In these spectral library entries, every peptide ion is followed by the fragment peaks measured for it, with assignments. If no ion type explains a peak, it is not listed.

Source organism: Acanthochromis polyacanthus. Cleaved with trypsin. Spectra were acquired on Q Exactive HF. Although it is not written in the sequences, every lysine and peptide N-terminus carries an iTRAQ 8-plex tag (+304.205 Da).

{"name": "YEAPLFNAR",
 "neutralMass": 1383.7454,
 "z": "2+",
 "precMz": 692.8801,
 "mz_values": [112.0874, 136.0759, 158.0926, 175.1191, 229.1301, 305.2104, 343.1725, 440.2790, 468.2740, 597.3161, 668.3549, 717.4032, 788.4456, 917.4791],
 "intensity_values": [14, 35, 20, 100, 8, 38, 8, 19, 39, 23, 28, 42, 48, 53],
 "annotation": ["immonium R-NH3", "immonium Y", "y1-NH3", "y1", "y2-NH3", "whole tag", "y3-NH3", "a1", "b1", "b2", "b3", "y6", "y7", "y8"]}
Certainty: almost certain

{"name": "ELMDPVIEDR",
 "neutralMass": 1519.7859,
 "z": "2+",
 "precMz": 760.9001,
 "mz_values": [112.0870, 158.0917, 175.1188, 197.1288, 273.1187, 290.1455, 305.2104, 406.2591, 434.2524, 519.3411, 547.3361, 678.3743, 711.3671, 728.3923, 793.4045, 843.4106, 974.4543, 989.5200, 1087.5449, 1102.5875],
 "intensity_values": [4, 6, 70, 7, 5, 26, 4, 4, 43, 4, 13, 5, 4, 100, 33, 4, 6, 4, 12, 4],
 "annotation": ["immonium R-NH3", "y1-NH3", "y1", "internal PV", "y2-NH3", "y2", "whole tag", "a1", "b1", "a2", "b2", "b3", "y6-NH3", "y6", "b4", "y7", "y8", "b6", "y9", "b7"]}
Certainty: almost certain

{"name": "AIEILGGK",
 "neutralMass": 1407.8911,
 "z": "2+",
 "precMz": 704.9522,
 "mz_values": [305.2101, 348.2505, 376.2475, 451.3159, 461.3351, 489.3315, 508.3373, 565.3597, 590.3783, 618.3740, 678.4464, 731.4594, 791.5253, 844.5342, 920.5692, 1033.6482],
 "intensity_values": [27, 10, 100, 21, 10, 33, 11, 31, 5, 56, 21, 29, 9, 13, 13, 12],
 "annotation": ["whole tag", "a1", "b1", "y1", "a2", "b2", "y2", "y3", "a3", "b3", "y4", "b4", "y5", "b5", "y6", "y7"]}
Certainty: almost certain